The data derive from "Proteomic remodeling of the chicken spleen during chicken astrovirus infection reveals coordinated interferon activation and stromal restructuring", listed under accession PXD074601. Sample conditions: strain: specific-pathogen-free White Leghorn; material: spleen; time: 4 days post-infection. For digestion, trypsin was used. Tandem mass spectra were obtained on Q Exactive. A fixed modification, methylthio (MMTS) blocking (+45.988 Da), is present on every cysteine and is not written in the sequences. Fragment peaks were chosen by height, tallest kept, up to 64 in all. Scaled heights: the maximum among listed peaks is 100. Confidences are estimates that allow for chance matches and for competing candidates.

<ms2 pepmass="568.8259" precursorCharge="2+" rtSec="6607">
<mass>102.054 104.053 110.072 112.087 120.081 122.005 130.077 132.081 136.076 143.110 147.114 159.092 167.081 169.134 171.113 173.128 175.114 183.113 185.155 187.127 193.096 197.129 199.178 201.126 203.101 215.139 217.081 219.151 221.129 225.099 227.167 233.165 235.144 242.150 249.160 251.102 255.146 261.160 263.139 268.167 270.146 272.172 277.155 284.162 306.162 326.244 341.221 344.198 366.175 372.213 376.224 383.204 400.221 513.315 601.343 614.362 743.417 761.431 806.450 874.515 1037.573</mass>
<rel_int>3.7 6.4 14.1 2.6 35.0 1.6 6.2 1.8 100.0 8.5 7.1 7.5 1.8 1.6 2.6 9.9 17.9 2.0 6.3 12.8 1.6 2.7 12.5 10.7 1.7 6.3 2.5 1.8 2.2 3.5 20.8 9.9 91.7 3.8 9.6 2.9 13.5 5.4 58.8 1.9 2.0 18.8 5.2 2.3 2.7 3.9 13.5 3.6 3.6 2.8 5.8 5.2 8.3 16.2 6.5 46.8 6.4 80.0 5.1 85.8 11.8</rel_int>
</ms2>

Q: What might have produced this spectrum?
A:
1) VYLFTLQPR: 99%

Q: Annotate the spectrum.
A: 112.087 imm R-NH3 | 120.081 imm F | 136.076 imm Y | 197.129 internal TL-H2O | 215.139 internal TL | 233.165 internal LF-CO | 235.144 a2 | 242.150 internal LQ | 249.160 internal YL-CO | 255.146 y2-NH3 | 261.160 internal LF | 263.139 b2 | 272.172 y2 | 277.155 internal YL | 372.213 y6-H2O++ | 376.224 b3 | 383.204 y3-NH3 | 513.315 y4 | 614.362 y5 | 743.417 y6-H2O | 761.431 y6 | 874.515 y7 | 1037.573 y8